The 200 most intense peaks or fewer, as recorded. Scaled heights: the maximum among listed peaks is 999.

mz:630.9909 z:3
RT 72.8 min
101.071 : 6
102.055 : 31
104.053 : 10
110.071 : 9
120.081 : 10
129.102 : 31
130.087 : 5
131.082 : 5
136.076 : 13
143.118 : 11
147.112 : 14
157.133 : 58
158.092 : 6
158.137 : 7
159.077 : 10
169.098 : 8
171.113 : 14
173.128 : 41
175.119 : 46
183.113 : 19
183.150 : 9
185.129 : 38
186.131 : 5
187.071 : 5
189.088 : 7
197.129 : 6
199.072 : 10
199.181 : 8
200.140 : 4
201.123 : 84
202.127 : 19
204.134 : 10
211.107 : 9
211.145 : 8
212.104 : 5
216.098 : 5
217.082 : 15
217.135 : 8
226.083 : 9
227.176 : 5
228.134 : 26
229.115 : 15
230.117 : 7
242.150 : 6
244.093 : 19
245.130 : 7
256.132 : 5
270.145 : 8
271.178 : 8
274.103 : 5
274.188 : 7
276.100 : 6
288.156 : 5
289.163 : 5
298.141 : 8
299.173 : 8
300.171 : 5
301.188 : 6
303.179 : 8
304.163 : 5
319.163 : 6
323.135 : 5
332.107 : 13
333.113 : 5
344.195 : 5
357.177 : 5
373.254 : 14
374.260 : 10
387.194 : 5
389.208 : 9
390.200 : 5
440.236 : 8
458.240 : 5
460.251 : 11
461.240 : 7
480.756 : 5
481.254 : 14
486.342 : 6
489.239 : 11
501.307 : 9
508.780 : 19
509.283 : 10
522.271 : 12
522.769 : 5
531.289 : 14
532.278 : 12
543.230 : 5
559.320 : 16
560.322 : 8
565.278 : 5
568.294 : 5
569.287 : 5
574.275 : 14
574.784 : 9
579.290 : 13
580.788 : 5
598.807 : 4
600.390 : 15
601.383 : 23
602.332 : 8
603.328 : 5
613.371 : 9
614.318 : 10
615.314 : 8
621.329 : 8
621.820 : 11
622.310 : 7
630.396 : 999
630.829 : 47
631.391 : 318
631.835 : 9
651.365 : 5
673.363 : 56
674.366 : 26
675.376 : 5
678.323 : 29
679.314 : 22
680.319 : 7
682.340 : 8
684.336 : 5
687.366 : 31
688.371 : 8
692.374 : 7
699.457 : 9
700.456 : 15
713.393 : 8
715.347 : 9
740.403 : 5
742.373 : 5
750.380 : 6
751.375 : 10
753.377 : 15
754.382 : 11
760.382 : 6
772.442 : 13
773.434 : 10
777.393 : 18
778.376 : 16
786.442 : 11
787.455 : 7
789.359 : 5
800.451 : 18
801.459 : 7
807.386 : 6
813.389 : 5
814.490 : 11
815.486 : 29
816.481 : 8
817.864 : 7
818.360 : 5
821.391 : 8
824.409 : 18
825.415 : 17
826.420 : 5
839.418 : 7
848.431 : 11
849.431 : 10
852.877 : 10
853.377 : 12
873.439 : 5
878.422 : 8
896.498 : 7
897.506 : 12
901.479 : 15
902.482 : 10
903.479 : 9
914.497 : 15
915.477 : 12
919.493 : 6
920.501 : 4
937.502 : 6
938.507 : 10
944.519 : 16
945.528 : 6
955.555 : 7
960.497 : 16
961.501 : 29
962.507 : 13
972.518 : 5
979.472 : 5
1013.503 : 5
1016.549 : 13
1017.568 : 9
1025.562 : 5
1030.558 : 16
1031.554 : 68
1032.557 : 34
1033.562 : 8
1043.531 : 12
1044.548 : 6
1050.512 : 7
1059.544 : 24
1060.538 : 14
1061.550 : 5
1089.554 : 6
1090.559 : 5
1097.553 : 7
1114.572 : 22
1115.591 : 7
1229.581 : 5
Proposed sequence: KATTVGEINEAVM[Oxidation]AAANGK
Conf.: 99%
Molecular formula: C78H135N23O29S
Calculated mass: 1889.9517 Da
Species: Rhizobium johnstonii
Neutral mass: 1889.951 Da
Order not shown by the fragments: K1-A2, T4-V5, G6-E7, A15-N17
Assigned peaks: 129.102 [y1-H2O] | 102.055 [immonium E] | 687.366 [b7] | 678.323 [y7] | 1114.572 [b11] | 183.113 [b2-NH3] | 800.451 [b8] | 777.393 [y8] | 914.497 [b9] | 531.289 [y6] | 147.112 [y1] | 522.271 [b10²⁺] | 1043.531 [b10] | 460.251 [y5] | 848.431 [y9] | 489.239 [y10²⁺] | 104.053 [immonium M] | 204.134 [y2] | 849.431 [y9+i] | 501.307 [b5] | 688.371 [b7+i] | 713.393 [y8-CH4SO] | 801.459 [b8+i] | 1097.553 [b11-NH3] | 242.150 [b5-H2O²⁺] | 301.188 [b3] | 130.087 [y1-NH3] | 522.769 [b10²⁺+i] | 200.140 [b2] | 598.807 [b12-NH3²⁺]
Probable second peptide in the scan: ALAGM[Oxidation]AEC[Carbamidomethyl]MIAANQHQR/3 at m/z 629.96, with 175.119 [y1] | 185.129 [b2] | 303.179 [y2] | 440.236 [y3] | 568.294 [y4] | 682.340 [y5] | 753.377 [y6] | 824.409 [y7]

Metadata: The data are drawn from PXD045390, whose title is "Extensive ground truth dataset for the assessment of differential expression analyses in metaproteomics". The digestion used trypsin. The instrument in this experiment was Orbitrap Exploris 480; ions were fragmented by HCD.